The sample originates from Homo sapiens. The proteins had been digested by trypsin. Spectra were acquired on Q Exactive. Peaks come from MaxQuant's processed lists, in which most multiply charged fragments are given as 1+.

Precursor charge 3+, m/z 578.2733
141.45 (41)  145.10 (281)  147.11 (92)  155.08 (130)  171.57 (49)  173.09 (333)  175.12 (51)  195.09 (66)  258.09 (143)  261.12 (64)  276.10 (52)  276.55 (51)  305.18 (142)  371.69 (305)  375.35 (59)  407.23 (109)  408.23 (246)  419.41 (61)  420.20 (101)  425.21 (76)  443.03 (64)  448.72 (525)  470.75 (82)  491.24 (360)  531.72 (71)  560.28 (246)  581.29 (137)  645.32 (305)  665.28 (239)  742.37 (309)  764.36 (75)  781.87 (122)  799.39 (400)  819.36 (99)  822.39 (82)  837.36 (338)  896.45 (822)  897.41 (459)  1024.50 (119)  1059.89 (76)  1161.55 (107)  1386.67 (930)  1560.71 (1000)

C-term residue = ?
The residue is lysine (K).

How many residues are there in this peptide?
Residue count: 19.

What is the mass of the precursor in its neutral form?
1731.798 Da, obtained as 3 × (m/z − 1.00728).

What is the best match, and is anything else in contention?
ATCAPQHGAPGPGPADASK - 0.99

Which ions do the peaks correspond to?
145.10 -> a(2), 147.11 -> y(1), 155.08 -> b(2)-H2O, 173.09 -> b(2), 195.09 -> int(HG), 258.09 -> b(3)-H2O, 276.10 -> b(3), 305.18 -> y(3), 371.69 -> y(8) 2+, 420.20 -> y(4), 448.72 -> y(10) 2+, 491.24 -> y(5), 581.29 -> y(13) 2+, 645.32 -> y(7), 742.37 -> y(8), 799.39 -> y(9), 819.36 -> b(9)-H2O, 822.39 -> y(18)-H2O 2+, 837.36 -> b(9), 896.45 -> y(10), 1024.50 -> y(12), 1161.55 -> y(13), 1386.67 -> y(15), 1560.71 -> y(17)

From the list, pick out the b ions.
b2, b3 and b9.

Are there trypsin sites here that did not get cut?
None present.

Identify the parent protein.
Filamin-A (FLNA, P21333), residues 2541 to 2559.

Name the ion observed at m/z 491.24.
The m/z 491.24 peak is y(5), meaning the last 5 residues (ADASK), charge 1+.